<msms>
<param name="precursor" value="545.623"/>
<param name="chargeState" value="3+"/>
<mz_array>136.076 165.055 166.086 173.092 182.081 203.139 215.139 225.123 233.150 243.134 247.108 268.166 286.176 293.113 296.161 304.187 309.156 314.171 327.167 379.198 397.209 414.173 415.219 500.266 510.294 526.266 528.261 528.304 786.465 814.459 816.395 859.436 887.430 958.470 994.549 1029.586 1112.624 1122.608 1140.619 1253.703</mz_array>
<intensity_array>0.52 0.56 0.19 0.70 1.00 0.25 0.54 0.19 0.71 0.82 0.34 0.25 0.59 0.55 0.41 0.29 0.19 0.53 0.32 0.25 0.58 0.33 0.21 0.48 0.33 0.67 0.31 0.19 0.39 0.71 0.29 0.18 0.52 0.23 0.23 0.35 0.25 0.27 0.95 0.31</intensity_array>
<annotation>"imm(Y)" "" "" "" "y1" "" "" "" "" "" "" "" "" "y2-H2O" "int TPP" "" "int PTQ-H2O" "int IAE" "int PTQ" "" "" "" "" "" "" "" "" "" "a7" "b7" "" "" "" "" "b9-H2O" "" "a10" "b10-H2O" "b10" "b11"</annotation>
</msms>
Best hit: ARKTPPYPTQIAEY
Estimated confidence: 0.90
Modifications: none; Chemical formula: C75H115N19O22; Monoisotopic mass: 1633.8464 Da; Bonds covered: 4 of 13; From protein: ATP-dependent Clp protease ATP-binding subunit clpX-like, mitochondrial (CELE_D2030.2, P90788); Organism: Caenorhabditis elegans; Measured neutral mass: 1633.847 Da

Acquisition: Origin (species): Caenorhabditis elegans. Recorded for this sample: strain: syp-4::ha(ie29); gfp::cosa-1(meIs8); genotype: HA-tagged SYP-4, GFP-tagged COSA-1; material: meiotic nuclei from germline; time: young adult (48 hours after L1); medium: peptone-enriched nematode growth medium with E. coli OP50; treatment: bait: anti-HA antibody (SYP-4::HA); extract: anti-HA immunoprecipitation, in-gel digestion. Proteins were subjected to digestion with chymotrypsin.